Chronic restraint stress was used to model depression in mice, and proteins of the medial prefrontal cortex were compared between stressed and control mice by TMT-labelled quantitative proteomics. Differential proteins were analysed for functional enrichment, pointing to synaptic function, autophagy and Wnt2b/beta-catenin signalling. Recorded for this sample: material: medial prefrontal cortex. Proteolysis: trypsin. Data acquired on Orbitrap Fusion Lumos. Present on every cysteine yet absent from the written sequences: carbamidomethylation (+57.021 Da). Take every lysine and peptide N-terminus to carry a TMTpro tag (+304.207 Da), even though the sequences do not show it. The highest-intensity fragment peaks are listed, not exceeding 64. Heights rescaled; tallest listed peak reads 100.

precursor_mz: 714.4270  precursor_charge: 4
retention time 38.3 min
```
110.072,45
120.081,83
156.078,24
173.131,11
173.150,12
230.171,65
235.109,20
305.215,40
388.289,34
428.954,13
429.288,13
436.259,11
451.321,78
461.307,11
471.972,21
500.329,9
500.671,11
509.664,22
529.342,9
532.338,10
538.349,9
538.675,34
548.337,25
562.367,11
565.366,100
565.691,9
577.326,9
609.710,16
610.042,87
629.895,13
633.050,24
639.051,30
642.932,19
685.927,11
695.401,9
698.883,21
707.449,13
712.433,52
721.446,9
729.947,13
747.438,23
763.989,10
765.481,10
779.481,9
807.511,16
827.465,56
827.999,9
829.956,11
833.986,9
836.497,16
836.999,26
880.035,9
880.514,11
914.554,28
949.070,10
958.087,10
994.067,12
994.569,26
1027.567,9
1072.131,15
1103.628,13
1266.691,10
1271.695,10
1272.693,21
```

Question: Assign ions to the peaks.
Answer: y1 +K at 451.321, y2 +N at 565.366, y3 +F at 712.433, y4 +D at 827.465, y6 +SL at 1027.567, b3 2+ +KKD at 642.932, b3 3+ at 428.954, b4 2+ +E at 707.449, b4 3+ at 471.972, b5 2+ +I at 763.989, b5 3+ at 509.664, b6 2+ +S at 807.511, b6 3+ at 538.675, b8 2+ +VD at 914.554, b8 3+ at 610.042, b9 2+ +S at 958.087, b9 3+ at 639.051, b11 2+ +LD at 1072.131, y2-NH3 at 548.337, y3-NH3 at 695.401, b9-H2O 2+ at 949.070, immonium F at 120.081, cleaved tag at 305.215, b3 3+ isotope at 429.288

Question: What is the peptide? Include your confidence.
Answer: KKDEISVDSLDFNK, near certain

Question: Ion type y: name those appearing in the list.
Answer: y1, y2, y3, y4 and y6.

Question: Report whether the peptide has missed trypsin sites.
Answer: 2 (after K1 and K2).

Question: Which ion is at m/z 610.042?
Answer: The ion b8 3+ gives the peak at m/z 610.042; it corresponds to the first 8 residues (KKDEISVD), charge 3+.